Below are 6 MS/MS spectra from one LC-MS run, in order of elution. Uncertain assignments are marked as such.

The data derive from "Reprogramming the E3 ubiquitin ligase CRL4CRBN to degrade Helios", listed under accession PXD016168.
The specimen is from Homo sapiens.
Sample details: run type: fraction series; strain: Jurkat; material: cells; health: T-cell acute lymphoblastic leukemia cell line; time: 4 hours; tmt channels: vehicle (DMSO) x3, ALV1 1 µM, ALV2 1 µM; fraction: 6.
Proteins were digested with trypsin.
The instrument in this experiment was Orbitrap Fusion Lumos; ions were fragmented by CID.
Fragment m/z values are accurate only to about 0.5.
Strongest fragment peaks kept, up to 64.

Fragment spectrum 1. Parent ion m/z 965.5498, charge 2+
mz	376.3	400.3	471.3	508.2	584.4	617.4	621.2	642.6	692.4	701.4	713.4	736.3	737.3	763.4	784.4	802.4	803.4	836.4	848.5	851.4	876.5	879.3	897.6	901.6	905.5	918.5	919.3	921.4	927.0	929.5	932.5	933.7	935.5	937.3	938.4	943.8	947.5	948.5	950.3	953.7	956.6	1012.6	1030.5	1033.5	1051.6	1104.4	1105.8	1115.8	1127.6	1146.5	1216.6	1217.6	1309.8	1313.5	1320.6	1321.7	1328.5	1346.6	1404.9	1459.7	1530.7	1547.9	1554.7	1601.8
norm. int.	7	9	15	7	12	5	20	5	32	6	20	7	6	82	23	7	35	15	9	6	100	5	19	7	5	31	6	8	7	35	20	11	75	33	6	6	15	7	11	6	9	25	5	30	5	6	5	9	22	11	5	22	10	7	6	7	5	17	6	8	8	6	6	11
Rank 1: [TMT6plex]-VAAIEALN[Deamidated]DGELQK[TMT6plex]
Probability correct: 99%
Monoisotopic mass: 1929.0825 Da
Mass error: +1.3 ppm
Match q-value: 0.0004
Identified fragments: 376.3 y1+; 617.4 y3+; 803.4 y5+; 918.5 y6+; 1033.5 y7+; 1146.5 y8+; 1217.6 y9+; 1346.6 y10+; 1459.7 y11+; 1530.7 y12+; 1601.8 y13+; 400.3 b2+; 471.3 b3+; 584.4 b4+; 713.4 b5+; 784.4 b6+; 897.6 b7+; 1012.6 b8+; 1127.6 b9+; 1313.5 b11+; 1554.7 b13+; 508.2 y7-H2O++; 956.6 p-H2O++

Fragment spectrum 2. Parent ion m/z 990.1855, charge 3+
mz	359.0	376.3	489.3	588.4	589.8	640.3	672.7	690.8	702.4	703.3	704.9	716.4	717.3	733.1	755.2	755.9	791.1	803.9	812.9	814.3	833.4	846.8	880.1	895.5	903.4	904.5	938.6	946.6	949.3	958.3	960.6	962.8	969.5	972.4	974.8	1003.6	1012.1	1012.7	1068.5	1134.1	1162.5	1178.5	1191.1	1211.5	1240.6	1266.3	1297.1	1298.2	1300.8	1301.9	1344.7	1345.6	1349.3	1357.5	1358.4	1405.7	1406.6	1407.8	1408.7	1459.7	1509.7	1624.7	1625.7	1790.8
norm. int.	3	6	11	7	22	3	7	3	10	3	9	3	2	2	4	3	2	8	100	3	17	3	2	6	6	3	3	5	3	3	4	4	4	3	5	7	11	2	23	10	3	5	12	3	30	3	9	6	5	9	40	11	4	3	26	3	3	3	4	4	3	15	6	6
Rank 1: no peptide assigned

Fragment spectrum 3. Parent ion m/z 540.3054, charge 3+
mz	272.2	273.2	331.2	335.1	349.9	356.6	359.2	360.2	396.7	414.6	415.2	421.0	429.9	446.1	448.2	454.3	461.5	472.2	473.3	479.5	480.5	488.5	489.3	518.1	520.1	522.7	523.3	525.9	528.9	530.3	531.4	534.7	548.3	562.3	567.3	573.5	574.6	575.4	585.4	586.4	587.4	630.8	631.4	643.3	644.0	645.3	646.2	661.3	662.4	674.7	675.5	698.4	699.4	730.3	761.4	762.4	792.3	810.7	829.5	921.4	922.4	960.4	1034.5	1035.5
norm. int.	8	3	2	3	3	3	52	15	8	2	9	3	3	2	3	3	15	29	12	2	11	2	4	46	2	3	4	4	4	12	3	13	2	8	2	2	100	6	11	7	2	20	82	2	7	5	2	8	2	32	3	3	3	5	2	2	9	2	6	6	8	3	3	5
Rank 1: [TMT6plex]-ASGQ[Deamidated]AFELILSPR
Probability correct: 70%
Identified fragments: 272.2 y2+; 359.2 y3+; 472.2 y4+; 585.4 y5+; 698.4 y6+; 349.9 y6++; 523.3 y9++; 645.3 b5+; 792.3 b6+; 396.7 b6++; 921.4 b7+; 461.5 b7++; 1034.5 b8+; 518.1 b8++; 574.6 b9++; 630.8 b10++; 674.7 b11++; 454.3 y4-H2O+; 534.7 p-H2O+++; 360.2 y3+ M+1; 473.3 y4+ M+1; 646.2 b5+ M+1

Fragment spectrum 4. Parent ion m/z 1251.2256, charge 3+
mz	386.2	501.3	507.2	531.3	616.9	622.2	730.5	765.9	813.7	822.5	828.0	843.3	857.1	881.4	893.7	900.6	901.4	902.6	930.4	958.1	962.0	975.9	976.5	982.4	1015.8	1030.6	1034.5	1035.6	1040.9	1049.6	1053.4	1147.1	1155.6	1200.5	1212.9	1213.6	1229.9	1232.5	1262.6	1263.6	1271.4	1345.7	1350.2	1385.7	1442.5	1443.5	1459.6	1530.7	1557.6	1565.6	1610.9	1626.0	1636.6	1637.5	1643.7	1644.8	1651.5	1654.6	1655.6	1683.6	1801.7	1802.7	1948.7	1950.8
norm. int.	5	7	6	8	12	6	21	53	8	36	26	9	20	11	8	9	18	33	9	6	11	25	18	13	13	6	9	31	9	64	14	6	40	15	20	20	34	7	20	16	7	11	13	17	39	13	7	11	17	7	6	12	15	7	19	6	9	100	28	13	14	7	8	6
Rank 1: [TMT6plex]-QTFTGHESDINAIC[Carbamidomethyl]FFPN[Deamidated]GNAFATGSDDATC[Carbamidomethyl]R
Probability correct: 95%
Monoisotopic mass: 3750.6518 Da
Mass error: +0.9 ppm
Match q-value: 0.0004
Identified fragments: 507.2 y4+; 622.2 y5+; 881.4 y8+; 982.4 y9+; 1053.4 y10+; 1200.5 y11+; 1271.4 y12+; 1442.5 y14+; 1557.6 y15+; 1654.6 y16+; 828.0 y16++; 1801.7 y17+; 1948.7 y18+; 1015.8 y28+++; 1030.6 b7+; 1232.5 b9+; 616.9 b9++; 1345.7 b10+; 1459.6 b11+; 730.5 b11++; 1530.7 b12+; 765.9 b12++; 1643.7 b13+; 822.5 b13++; 902.6 b14++; 1950.8 b15+; 975.9 b15++; 1049.6 b16++; 1155.6 b18++; 1350.2 b22++; 1565.6 b27++; 1636.6 y16-H2O+; 901.4 b6+ or y17++; 1385.7 b23++ or y13+; 1443.5 y14+ M+1; 1637.5 y16-H2O+ M+1; 1644.8 b13+ M+1; 1655.6 y16+ M+1; 1802.7 y17+ M+1

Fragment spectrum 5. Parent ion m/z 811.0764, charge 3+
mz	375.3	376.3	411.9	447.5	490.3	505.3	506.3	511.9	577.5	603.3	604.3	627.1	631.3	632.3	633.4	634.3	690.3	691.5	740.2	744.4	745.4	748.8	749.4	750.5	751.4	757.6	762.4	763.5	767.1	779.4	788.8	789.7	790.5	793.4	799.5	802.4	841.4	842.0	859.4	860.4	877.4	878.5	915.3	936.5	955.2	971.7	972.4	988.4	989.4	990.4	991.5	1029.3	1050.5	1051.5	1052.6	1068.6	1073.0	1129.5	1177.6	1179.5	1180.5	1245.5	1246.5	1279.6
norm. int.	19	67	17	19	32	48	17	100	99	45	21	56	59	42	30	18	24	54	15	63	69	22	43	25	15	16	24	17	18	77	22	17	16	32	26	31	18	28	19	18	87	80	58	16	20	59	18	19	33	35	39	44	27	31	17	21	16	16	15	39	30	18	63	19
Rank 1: [TMT6plex]-LHDIN[Deamidated]AQMVEDQGFLDSLR
Probability correct: 70%
Alternative assignments: [TMT6plex]-LHDINAQ[Deamidated]MVEDQGFLDSLR (15%)
Identified fragments (top candidate): 375.3 y3+; 490.3 y4+; 603.3 y5+; 1050.5 y9+; 1179.5 y10+; 511.9 b7++; 577.5 b8++; 627.1 b9++; 691.5 b10++; 748.8 b11++; 841.4 b13++; 915.3 b14++; 971.7 b15++; 1029.3 b16++; 1073.0 b17++; 1129.5 b18++; 690.3 b4-H2O+; 604.3 y5+ M+1; 1180.5 y10+ M+1

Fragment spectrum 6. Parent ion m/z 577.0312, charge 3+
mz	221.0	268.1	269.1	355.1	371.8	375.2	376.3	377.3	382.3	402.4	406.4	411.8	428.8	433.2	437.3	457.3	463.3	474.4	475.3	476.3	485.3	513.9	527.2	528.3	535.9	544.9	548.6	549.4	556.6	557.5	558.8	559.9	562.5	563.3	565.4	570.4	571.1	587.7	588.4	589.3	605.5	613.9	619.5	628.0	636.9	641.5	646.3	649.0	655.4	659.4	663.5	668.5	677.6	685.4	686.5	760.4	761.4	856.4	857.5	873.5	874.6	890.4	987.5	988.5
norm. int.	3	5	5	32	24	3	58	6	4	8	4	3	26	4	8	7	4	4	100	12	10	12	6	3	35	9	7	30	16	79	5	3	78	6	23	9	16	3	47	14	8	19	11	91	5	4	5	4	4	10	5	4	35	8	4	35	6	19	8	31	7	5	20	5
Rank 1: [TMT6plex]-VFIGNLNT[Dehydrated]ALVK[TMT6plex]
Probability correct: 80%
Alternative assignments: [TMT6plex]-VFIGNLNT[Dehydrated]AIVK[TMT6plex] (10%)
Identified fragments (top candidate): 376.3 y1+; 475.3 y2+; 588.4 y3+; 659.4 y4+; 371.8 y5++; 856.4 y6+; 428.8 y6++; 646.3 b4+; 760.4 b5+; 873.5 b6+; 437.3 b6++; 987.5 b7+; 535.9 b8++; 628.0 b10++; 677.6 b11++; 457.3 y2-H2O+; 570.4 y3-H2O+; 641.5 y4-H2O+; 562.5 b9-H2O++; 485.3 y7++ or b7-H2O++; 377.3 y1+ M+1; 761.4 b5+ M+1; 857.5 y6+ M+1; 874.6 b6+ M+1; 988.5 b7+ M+1